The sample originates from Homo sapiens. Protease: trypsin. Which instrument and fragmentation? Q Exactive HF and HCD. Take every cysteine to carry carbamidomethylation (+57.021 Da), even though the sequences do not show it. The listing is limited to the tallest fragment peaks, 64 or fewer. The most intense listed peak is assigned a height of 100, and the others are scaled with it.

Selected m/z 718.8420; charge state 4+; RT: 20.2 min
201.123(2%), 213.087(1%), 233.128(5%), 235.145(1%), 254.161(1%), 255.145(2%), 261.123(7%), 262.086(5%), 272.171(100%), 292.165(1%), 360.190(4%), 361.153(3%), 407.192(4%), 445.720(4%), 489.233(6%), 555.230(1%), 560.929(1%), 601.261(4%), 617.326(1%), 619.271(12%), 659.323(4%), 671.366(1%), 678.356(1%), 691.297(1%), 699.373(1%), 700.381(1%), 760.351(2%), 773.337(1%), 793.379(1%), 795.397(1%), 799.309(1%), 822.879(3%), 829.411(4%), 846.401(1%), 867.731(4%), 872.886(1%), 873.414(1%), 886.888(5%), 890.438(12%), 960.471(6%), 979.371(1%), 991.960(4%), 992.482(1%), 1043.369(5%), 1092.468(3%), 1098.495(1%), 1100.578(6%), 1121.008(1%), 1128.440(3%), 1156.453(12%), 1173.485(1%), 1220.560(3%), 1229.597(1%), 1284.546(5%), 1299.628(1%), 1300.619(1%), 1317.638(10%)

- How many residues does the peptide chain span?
  24 residues long.

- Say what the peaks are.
  y2 (272.17), y5 (678.36), y6 (793.38), y7 (890.44), y7^2+ (445.72), y9 (1100.58), y10 (1229.60), b2 (262.09), b3 (361.15), b5 (555.23), b7 (799.31), b9 (1043.37), b10 (1156.45), b11 (1284.55), b12^2+ (691.30), b15^2+ (886.89), b17^2+ (991.96), b22^3+ (867.73), y2-H2O (254.16), y2-NH3 (255.15), y7-NH3 (873.41), b9-CH4SO (979.37), internal-PD (213.09), internal-PY-CO (233.13), internal-PY (261.12), internal-YK (292.17), internal-PYV (360.19), internal-DYK (407.19), internal-PYVE (489.23), internal-PDYKD (619.27), internal-PYVEPL (699.37)

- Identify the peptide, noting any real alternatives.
  M(ox)NVGHEDDELKPYVEPLPDYKDPR
Estimated confidence: 0.99

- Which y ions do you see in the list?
  y2, y5, y6, y7, y9 and y10.

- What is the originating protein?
  Serine/threonine-protein kinase MARK2 (MARK2, Q7KZI7), residues 304 to 327.

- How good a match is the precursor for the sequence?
  Theoretical m/z = 718.8419, thus error = +0.1 ppm.